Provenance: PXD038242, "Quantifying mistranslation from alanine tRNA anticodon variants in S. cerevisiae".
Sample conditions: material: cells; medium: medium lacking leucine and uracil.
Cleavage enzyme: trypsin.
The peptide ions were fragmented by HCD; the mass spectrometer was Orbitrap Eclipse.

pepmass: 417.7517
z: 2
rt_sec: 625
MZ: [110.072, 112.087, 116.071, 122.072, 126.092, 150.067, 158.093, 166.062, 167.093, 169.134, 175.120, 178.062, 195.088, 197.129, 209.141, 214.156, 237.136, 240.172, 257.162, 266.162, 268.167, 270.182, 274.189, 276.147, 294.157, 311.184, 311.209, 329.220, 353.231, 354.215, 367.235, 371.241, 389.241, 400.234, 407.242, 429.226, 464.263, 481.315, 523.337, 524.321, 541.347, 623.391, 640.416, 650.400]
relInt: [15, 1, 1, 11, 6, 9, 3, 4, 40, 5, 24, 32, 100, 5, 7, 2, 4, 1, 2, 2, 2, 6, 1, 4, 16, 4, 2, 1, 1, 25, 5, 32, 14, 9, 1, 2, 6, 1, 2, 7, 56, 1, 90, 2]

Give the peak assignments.
110.072	Imm-H
112.087	Imm-R-NH3
126.092	Imm-K(ac)-NH3
158.093	y1-NH3
167.093	a2
169.134	internal PV-CO
175.120	y1
195.088	b2
197.129	internal PV
209.141	internal HV-CO
237.136	internal HV
240.172	internal K[Acetyl]P-CO
257.162	y2-NH3
266.162	a3
268.167	internal K[Acetyl]P
270.182	internal VK[Acetyl]
274.189	y2
276.147	b3-H2O
294.157	b3
353.231	y3-H2O
354.215	y3-NH3
367.235	internal VK[Acetyl]P
371.241	y3
389.241	y6²⁺
407.242	internal HVK[Acetyl]
464.263	b4
523.337	y4-H2O
524.321	y4-NH3
541.347	y4
623.391	y5-NH3
640.416	y5

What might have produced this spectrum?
{"GHVK[Acetyl]PVR": "99%"}

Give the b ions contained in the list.
b2, b3 and b4.

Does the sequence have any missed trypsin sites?
No, none.